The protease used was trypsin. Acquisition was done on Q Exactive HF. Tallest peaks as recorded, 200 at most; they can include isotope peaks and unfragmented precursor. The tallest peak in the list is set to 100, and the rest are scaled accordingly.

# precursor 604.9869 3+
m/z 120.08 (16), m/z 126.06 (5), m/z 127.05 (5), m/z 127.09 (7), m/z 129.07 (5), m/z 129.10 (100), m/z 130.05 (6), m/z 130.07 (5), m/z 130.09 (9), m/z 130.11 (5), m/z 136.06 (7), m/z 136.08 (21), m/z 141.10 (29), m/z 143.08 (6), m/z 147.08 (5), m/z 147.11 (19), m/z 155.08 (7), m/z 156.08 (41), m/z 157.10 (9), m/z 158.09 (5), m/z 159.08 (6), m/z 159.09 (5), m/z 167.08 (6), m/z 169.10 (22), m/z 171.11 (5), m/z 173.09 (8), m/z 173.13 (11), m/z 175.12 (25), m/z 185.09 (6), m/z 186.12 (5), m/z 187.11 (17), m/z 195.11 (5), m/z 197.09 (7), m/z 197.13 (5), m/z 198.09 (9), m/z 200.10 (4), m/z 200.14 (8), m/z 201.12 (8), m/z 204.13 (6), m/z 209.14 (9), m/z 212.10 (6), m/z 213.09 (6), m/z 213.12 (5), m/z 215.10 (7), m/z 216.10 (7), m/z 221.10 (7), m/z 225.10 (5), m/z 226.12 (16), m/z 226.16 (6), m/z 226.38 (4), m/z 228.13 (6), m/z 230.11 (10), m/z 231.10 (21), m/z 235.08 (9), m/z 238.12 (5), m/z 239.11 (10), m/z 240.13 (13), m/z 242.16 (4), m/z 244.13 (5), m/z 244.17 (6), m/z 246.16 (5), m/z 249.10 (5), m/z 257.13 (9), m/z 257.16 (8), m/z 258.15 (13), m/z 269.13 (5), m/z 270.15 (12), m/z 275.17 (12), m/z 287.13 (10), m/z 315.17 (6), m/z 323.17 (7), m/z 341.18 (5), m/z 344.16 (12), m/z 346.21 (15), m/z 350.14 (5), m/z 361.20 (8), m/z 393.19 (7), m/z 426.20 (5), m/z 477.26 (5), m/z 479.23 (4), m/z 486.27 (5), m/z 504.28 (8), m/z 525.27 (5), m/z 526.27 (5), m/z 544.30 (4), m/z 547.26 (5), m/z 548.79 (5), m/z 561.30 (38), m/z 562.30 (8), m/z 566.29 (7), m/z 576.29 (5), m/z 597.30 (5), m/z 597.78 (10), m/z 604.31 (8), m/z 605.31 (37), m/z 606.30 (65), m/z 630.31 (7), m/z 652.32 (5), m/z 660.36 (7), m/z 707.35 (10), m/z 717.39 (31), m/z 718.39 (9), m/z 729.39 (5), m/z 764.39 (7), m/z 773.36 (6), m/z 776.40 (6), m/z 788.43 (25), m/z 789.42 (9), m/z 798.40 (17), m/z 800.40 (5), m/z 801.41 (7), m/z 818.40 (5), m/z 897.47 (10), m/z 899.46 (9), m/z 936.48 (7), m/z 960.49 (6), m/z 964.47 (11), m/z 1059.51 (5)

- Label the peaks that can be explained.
  147.11 is y1 +K, 275.17 is y2 +Q, 346.21 is y3 +A, 504.28 is y5 +SA, 561.30 is y6 +G, 660.36 is y7 +V, 717.39 is y8 +G, 788.43 is y9 +A, 169.10 is b2 +PA, 270.15 is b3 +T, 341.18 is b4 +A, 798.40 is b8, 897.47 is b9 +V, 548.79 is b11 2+ +QA, 129.10 is y1-H2O, 130.09 is y1-NH3, 257.16 is y2-H2O, 258.15 is y2-NH3, 486.27 is y5-H2O, 244.13 is y5-NH3 2+, 899.46 is y10-NH3, 323.17 is b4-H2O, 566.29 is b6-H2O, 141.10 is a2, 198.09 is GSA-H2O internal, 212.10 is SAA-H2O internal, 216.10 is GSA internal, 228.13 is AGV internal, 230.11 is SAA internal, 257.13 is QAG internal, 287.13 is GSAA internal, 315.17 is AKD internal, 562.30 is y6 M+1, 718.39 is y8 M+1, 789.42 is y9 M+1

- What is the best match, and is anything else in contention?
  #1 PATAKDVDVQAGVGSAAQK (confidence 99%)

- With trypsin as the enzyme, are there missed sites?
  No cut occurred after K5, so the count is 1.

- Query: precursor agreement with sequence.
  With a calculated m/z of 604.9865, the error comes to +0.6 ppm.

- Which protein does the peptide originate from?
  Uncharacterized protein (ALT_5700, A0AAN4PKM3, Aspergillus lentulus), residues 230 to 248 (shared; other genes: 2).